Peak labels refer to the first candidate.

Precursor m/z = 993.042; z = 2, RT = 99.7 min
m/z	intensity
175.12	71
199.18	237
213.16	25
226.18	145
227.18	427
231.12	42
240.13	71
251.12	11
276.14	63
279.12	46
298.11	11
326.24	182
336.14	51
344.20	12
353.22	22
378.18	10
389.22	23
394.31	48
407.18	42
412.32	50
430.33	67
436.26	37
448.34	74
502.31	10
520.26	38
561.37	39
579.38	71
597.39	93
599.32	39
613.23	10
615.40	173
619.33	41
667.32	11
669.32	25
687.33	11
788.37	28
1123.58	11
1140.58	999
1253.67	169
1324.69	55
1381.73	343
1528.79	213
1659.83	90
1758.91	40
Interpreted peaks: y1+ +R at 175.12 | y4+ +YYW at 687.33 | y5+ +T at 788.37 | y9+ at 1140.58 | y10+ +L at 1253.67 | y11+ +A at 1324.69 | y12+ +G at 1381.73 | y13+ +F at 1528.79 | y14+ +M at 1659.83 | y15+ +V at 1758.91 | b2+ +II at 227.18 | b3+ +V at 326.24 | a2+ at 199.18 | internal-IV at 213.16 | internal-VM at 231.12 | internal-PAA at 240.13 | internal-MF-CO at 251.12 | internal-FGA at 276.14 | internal-MF at 279.12 | internal-MFG at 336.14 | internal-IVM at 344.20 | internal-ALPA at 353.22 | internal-VMF at 378.18 | internal-FGAL at 389.22 | internal-MFGA at 407.18
Rank 1: IIVMFGALPAALTYYWR [0.99]
PTMs: none
Theoretical neutral mass: 1984.0645 Da
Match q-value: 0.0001

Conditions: Species: Arabidopsis thaliana. Sample conditions: strain: Col-0; material: roots; treatment: naphthyl acetic acid; dose: 5 µM; time: 3 days after treatment (17 days growth); medium: 0.3x Murashige and Skoog, 1% sucrose, liquid; extract: anti-GFP co-immunoprecipitation of crosslinked microsomes. Proteins were proteolysed with trypsin. For these measurements the instrument was Q Exactive.